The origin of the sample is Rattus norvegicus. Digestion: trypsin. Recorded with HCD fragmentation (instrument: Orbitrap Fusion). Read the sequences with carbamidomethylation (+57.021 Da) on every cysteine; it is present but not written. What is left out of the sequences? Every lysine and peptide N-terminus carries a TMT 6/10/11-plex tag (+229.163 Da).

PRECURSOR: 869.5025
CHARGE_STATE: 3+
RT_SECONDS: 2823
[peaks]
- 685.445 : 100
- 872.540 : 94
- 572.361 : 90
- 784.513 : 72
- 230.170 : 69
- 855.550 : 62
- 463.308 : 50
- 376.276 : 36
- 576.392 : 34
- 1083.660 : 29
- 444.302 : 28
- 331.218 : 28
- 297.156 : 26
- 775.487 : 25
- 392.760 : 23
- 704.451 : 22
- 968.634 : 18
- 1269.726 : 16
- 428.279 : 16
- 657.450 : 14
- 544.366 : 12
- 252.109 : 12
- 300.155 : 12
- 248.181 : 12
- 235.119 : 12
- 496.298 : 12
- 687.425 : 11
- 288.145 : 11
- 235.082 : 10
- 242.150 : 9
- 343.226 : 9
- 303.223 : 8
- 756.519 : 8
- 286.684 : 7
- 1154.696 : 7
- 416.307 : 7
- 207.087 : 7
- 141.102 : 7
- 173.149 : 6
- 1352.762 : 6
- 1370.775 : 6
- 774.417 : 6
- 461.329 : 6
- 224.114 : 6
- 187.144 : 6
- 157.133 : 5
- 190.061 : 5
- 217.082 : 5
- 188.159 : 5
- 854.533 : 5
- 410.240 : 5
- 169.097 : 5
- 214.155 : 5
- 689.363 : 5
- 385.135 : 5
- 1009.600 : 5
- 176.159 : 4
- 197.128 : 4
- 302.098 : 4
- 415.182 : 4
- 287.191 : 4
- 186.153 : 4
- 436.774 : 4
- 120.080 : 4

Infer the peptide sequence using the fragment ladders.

Neutral mass 2605.486 Da (precursor m/z 869.5025, 3+).

y ladder (C-terminus first), start = water + proton (19.018):
y1 376.276: +357.258 = K(+229.16)
y2 463.308: +87.032 = S
y3 576.392: +113.084 = L/I
y4 704.451: +128.059 = Q
y5 775.487: +71.036 = A
y6 872.540: +97.053 = P
y7 1009.600: +137.060 = H
Interval from the last y ion to the full peptide (MH+): 1596.89 = an unresolved gap

We read the b series from the N-terminus, starting from a proton (1.007):
b1 331.218: +330.211 = T with the terminal +229.16
b2 444.302: +113.084 = L/I
b3 572.361: +128.059 = Q
b4 685.445: +113.084 = L/I
b5 784.513: +99.068 = V
b6 855.550: +71.037 = A
b7 968.634: +113.084 = L/I
b8 1083.660: +115.026 = D
b9 1154.696: +71.036 = A
b10 1269.726: +115.030 = D
b11 1370.775: +101.049 = T

b 1370.775 plus y 1009.600 differs from the neutral mass plus two protons by 227.13 = perhaps A + R, or L/I + N, or Q + V (order unknown)

What the steps support is TLQLVALDADT{227.13}HPAQLSK; they leave the rest open. L is written for L/I.

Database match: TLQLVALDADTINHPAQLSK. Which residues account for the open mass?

227.13 = IN (calculated 227.127)
Total: 2605.484 Da calculated, 2605.486 Da from the precursor.

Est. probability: 99%
Peak labels: [(376.276, "y1+"), (463.308, "y2+"), (576.392, "y3+"), (704.451, "y4+"), (775.487, "y5+"), (872.540, "y6+"), (436.774, "y6++"), (1009.600, "y7+"), (331.218, "b1+"), (444.302, "b2+"), (572.361, "b3+"), (685.445, "b4+"), (784.513, "b5+"), (855.550, "b6+"), (968.634, "b7+"), (1083.660, "b8+"), (1154.696, "b9+"), (1269.726, "b10+"), (1370.775, "b11+"), (687.425, "y4-NH3+"), (854.533, "y6-H2O+"), (496.298, "y7-H2O++"), (1352.762, "b11-H2O+"), (303.223, "a1+"), (416.307, "a2+"), (544.366, "a3+"), (657.450, "a4+"), (756.519, "a5+"), (141.102, "int. PA-CO"), (169.097, "int. PA"), (214.155, "int. LQ-CO"), (217.082, "int. DT"), (224.114, "int. NH-CO"), (235.119, "int. HP"), (242.150, "int. LQ"), (252.109, "int. NH"), (297.156, "int. PAQ"), (300.155, "int. ALD"), (302.098, "int. DAD"), (410.240, "int. PAQL"), (415.182, "int. LDAD"), (230.170, "whole tag")]